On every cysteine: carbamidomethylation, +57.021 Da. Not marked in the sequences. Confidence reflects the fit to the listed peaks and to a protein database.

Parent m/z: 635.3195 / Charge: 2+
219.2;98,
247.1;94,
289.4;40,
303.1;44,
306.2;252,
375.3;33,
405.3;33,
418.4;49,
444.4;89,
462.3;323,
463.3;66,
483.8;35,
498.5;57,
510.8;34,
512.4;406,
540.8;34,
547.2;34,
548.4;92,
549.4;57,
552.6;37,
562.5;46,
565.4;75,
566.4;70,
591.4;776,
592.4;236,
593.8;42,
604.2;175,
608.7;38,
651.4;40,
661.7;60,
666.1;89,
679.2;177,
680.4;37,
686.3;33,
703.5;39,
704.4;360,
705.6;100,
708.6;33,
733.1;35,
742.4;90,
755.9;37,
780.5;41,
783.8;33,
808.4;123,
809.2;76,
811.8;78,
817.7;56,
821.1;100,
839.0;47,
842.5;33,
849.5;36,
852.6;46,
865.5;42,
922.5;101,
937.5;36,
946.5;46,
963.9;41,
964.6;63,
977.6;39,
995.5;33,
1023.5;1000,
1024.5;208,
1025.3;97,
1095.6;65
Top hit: FVTW[Dioxidation]IEGVMR (0.90)
Modified residues: dioxidation on W4
Formula: C58H88N14O16S
Calculated monoisotopic mass: 1268.6223 Da
Precursor error: +1.7 ppm
Matched intensity: 64%
Cleavages seen: 8 of 9
Residues whose order the peaks leave open: F1-V2
Labelled peaks: {"a2": 219.2, "b2": 247.1, "y2": 306.2, "y3": 405.3, "y4-H2O": 444.4, "y4": 462.3, "y4 13C": 463.3, "y8++": 512.4, "y5": 591.4, "y5 13C": 592.4, "a5": 651.4, "y6-H2O": 686.3, "y6": 704.4, "b6": 808.4, "b7": 865.5, "y7": 922.5, "b8-H2O": 946.5, "b8": 964.6, "y8": 1023.5, "y8 13C": 1024.5, "b9": 1095.6}

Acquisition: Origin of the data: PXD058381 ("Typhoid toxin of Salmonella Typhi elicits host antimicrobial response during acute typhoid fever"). organism=Homo sapiens. The sample: material: blood plasma, immunodepleted of 14 abundant proteins. For digestion, trypsin was used. Measured on LTQ Orbitrap Elite (CID). Expect fragment mass errors of up to 0.5 m/z.